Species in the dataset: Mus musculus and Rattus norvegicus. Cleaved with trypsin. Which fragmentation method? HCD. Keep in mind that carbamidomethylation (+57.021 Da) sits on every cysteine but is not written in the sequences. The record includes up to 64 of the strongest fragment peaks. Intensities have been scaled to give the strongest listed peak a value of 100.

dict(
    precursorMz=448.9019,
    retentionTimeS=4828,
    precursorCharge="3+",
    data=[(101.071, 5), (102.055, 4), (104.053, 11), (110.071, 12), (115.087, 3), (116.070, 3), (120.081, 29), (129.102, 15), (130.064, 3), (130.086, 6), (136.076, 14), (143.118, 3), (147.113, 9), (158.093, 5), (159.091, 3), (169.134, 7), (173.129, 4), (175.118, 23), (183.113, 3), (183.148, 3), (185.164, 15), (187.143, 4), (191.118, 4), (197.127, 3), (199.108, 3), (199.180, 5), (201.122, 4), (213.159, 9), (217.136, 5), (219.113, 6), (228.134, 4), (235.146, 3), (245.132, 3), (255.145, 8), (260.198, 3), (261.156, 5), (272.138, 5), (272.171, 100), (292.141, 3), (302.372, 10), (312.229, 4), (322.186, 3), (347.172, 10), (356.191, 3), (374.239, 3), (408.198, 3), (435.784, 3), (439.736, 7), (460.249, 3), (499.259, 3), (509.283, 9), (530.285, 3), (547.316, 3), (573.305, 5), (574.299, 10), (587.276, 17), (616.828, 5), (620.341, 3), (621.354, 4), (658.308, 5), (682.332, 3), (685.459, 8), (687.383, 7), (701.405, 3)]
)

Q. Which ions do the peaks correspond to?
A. 175.12 is y1 +R | 272.17 is y2 +P | 587.28 is y5 +AED | 658.31 is y6 +A | 219.11 is b2 +FA | 347.17 is b3 +Q | 460.25 is b4 +L | 574.30 is b5 +N | 687.38 is b6 +L | 158.09 is y1-NH3 | 255.15 is y2-NH3 | 191.12 is a2 | 228.13 is LN internal | 356.19 is QLN internal | 101.07 is Q immonium | 102.06 is E immonium | 120.08 is F immonium

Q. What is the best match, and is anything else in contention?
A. FAQLNLAAEDPR (99%)